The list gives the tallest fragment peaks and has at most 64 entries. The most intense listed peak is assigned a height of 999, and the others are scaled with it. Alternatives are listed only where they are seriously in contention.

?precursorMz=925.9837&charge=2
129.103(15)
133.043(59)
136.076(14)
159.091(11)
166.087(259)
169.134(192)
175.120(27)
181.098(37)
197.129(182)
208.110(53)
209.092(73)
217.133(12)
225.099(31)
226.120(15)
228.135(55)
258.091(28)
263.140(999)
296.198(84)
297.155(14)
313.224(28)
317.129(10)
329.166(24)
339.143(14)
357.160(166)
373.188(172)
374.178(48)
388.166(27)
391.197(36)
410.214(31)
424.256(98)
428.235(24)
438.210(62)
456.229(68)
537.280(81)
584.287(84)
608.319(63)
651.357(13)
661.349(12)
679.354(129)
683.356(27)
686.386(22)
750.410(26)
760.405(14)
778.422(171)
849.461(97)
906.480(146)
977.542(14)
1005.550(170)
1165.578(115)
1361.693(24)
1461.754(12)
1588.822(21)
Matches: {"HSNVVAAVAGVC(+57.02)PVVQPF": 0.99}
Mods: carbamidomethylation on C12
Molecular formula: C83H131N23O23S
Calculated mass: 1849.9509 Da
Precursor error: +1.1 ppm
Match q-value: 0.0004
Protein's organism: Sordaria macrospora
Observed mass: 1849.953 Da
Ions assigned:
y1	166.087
y2	263.140
y3	391.197
y6	686.386
b2	225.099
b3	339.143
b4	438.210
b5	537.280
b6	608.319
b7	679.354
b8	778.422
b9	849.461
b10	906.480
b11	1005.550
b12	1165.578
b14	1361.693
b16	1588.822
y3-18	373.188
b7-18	661.349
b8-18	760.405
a4	410.214
a7	651.357
int(PV-28)	169.134
int(PV)	197.129
int(QP)	226.120
int(VQ)	228.135
int(C(+57.02)P)	258.091
int(PVV)	296.198
int(GVC(+57.02))	317.129
int(VC(+57.02)P)	357.160
int(AGVC(+57.02))	388.166
int(PVVQ)	424.256
int(VC(+57.02)PV)	456.229
C(cam) immonium	133.043

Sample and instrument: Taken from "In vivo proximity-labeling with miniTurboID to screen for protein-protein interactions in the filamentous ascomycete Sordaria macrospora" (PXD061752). The biological source of the sample is Sordaria macrospora. Recorded for this sample: material: mycelium, biotin affinity-enriched proteins; medium: Biomalt maize medium. Proteins were subjected to digestion with trypsin. Run on Q Exactive HF. Peaks come from MaxQuant's processed lists, in which most multiply charged fragments are given as 1+.